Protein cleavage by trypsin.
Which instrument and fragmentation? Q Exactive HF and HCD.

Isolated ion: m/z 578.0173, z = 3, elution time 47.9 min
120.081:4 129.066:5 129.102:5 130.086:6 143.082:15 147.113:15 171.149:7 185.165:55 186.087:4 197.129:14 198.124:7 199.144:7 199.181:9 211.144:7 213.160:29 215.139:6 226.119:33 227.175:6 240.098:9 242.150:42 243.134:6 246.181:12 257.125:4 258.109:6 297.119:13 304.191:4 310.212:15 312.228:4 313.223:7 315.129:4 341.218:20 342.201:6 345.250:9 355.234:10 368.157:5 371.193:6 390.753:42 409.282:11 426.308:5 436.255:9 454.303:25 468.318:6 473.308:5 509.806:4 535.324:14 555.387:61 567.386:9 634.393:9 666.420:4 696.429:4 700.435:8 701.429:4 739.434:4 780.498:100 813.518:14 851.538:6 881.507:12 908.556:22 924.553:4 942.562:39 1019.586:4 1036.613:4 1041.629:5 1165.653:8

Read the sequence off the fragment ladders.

Given a precursor m/z of 578.0173 and a charge of 3+, the neutral mass equals 1731.030 Da.

For the y series, read from the C-terminus and start from water plus a proton (19.018):
y1 147.113: +128.095 = K
y2 246.181: +99.068 = V
y3 345.250: +99.069 = V
y5 555.387: +210.137 = a gap that may be L/I + P (this step gives no order)
y7 780.498: +225.111 = a gap that may be P + Q (this step gives no order)
y8 851.538: +71.040 = A
y9 908.556: +57.018 = G
y10 1036.613: +128.057 = Q
y11 1165.653: +129.040 = E
The last y ion falls 566.38 short of MH+, which corresponds to a gap of unknown composition

b series from the N-terminal end, starting value H+ (1.007):
b2 143.082: +142.075 = perhaps A + A
b3 242.150: +99.068 = V
b4 341.218: +99.068 = V
b5 454.303: +113.085 = L/I
b6 567.386: +113.083 = L/I
b7 696.429: +129.043 = E
b9 881.507: +185.078 = a gap that may be A + N, or G + Q (this step gives no order)

Result: <gap 142.075>VVLLEQGA<gap 225.111><gap 210.137>VVK, incomplete where a mass is shown. L = Leu or Ile.

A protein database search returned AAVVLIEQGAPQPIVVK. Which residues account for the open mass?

- AA: calculated 142.074, observed 142.075
- PQ: calculated 225.111, observed 225.111
- PI: calculated 210.137, observed 210.137
Total: 1731.029 Da calculated, 1731.030 Da from the precursor.

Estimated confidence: high
Ions assigned:
| m/z | ion |
|---|---|
| 780.498 | y7 |
| 555.387 | y5 |
| 390.753 | y7^2+ |
| 242.150 | b3 |
| 226.119 | int PQ |
| 454.303 | b5 |
| 908.556 | y9 |
| 341.218 | b4 |
| 310.212 | int PIV |
| 143.082 | b2 |
| 147.113 | y1 |
| 535.324 | int PQPIV |
| 297.119 | int EQG-18 |
| 246.181 | y2 |
| 881.507 | b9 |
| 409.282 | int PIVV |
| 436.255 | int PQPI |
| 345.250 | y3 |
| 199.181 | int LI-28 |
| 634.393 | int PQPIVV |
| 567.386 | b6 |
| 240.098 | int EQ-18 |
| 1165.653 | y11 |
| 313.223 | a4 |
| 171.149 | int VV-28 |
| 211.144 | int PI |
| 198.124 | int PQ-28 |
| 199.144 | int VV |
| 371.193 | int IEQ |
| 243.134 | int IE |
| 130.086 | y1-17 |
| 227.175 | int LI |
| 851.538 | y8 |
| 215.139 | int IE-28 |
| 258.109 | int EQ |
| 129.066 | int GA |
| 426.308 | a5 |
| 129.102 | y1-18 |
| 257.125 | int QGA |
| 312.228 | int VVL |
| 1036.613 | y10 |
| 1019.586 | y10-17 |
| 696.429 | b7 |
| 315.129 | int EQG |
| 666.420 | y6-17 |
| 186.087 | int QG |
Further peaks fit a co-eluting peptide: LVELNLQVVK (2+, m/z 577.86): b2 213.160, b3 342.201, y4 473.308, y6 700.435, y7 813.518, y8 942.562, y9 1041.629